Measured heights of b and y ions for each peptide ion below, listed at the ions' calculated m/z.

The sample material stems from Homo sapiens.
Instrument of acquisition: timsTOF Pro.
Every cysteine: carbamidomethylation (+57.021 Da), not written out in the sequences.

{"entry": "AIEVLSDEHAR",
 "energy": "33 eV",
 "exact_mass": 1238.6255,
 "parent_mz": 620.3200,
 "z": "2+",
 "mz": [314.171,383.215,413.239,512.258,627.284,714.317,827.401,926.469,1055.512],
 "intensity": [35,67,57,6,57,89,100,48,34],
 "label": ["b3+","y3+","b4+","y4+","y5+","y6+","y7+","y8+","y9+"]}

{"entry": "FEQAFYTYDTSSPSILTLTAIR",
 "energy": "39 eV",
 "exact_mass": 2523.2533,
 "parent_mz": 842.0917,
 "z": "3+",
 "mz": [405.177,460.288,476.214,542.840,573.372,623.282,674.420,786.346,787.504,887.393,900.588,987.620,1050.457,1084.672,1165.484,1171.704],
 "intensity": [70,72,49,51,12,43,33,100,38,32,81,43,58,26,30,45],
 "label": ["b3+","y4+","b4+","y10++","y5+","b5+","y6+","b6+","y7+","b7+","y8+","y9+","b8+","y10+","b9+","y11+"]}

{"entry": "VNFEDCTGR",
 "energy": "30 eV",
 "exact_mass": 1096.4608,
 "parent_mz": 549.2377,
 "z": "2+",
 "mz": [493.219,608.246,737.288,866.335,884.357,998.400],
 "intensity": [50,72,72,69,100,97],
 "label": ["y4+","y5+","y6+","b7+","y7+","y8+"]}

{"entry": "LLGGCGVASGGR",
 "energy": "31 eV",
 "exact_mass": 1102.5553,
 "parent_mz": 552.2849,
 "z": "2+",
 "mz": [284.197,376.194,447.231,546.299,558.270,603.321,763.352,820.373,877.394,990.479],
 "intensity": [65,39,42,31,48,41,49,32,100,38],
 "label": ["b3+","y4+","y5+","y6+","b6+","y7+","y8+","y9+","y10+","y11+"]}